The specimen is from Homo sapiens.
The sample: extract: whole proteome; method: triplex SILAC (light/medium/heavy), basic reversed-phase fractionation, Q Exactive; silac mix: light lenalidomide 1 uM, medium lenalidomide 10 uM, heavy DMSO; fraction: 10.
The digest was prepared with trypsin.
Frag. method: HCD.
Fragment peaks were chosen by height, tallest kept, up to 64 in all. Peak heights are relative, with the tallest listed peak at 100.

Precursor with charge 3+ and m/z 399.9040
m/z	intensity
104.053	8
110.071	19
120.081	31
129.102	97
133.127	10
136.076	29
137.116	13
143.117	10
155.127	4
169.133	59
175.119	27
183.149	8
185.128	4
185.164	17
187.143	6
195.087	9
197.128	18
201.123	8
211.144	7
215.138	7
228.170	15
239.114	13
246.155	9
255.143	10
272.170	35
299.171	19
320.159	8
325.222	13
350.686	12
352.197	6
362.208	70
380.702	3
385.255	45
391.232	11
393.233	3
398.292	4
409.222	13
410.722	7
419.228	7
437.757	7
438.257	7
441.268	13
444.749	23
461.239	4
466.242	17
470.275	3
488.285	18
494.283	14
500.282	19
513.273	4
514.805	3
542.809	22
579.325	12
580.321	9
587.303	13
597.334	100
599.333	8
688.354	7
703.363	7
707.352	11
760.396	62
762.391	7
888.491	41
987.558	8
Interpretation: LPVKYPDLPR
Confidence in the match: firm
PTMs: none
Calculated mass: 1196.6917 Da
Precursor error: -1.3 ppm
Bond coverage: 9 of 9
Organism: Homo sapiens
Precursor neutral mass: 1196.690 Da
Peak labels:
ion	m/z
y5+	597.334
y9+++	362.208
y6+	760.396
internal PV-CO	169.133
y3+	385.255
y7+	888.491
y2+	272.170
immonium Y	136.076
y1+	175.119
y7++	444.749
y9++	542.809
y5++	299.171
y4+	500.282
internal PVKY	488.285
internal PV	197.128
internal VK	228.170
y8++	494.283
internal PVK	325.222
y5-H2O+	579.325
internal VKY	391.232
y2-NH3+	255.143
a2+	183.149
y8+	987.558
b2+	211.144
y6++	380.702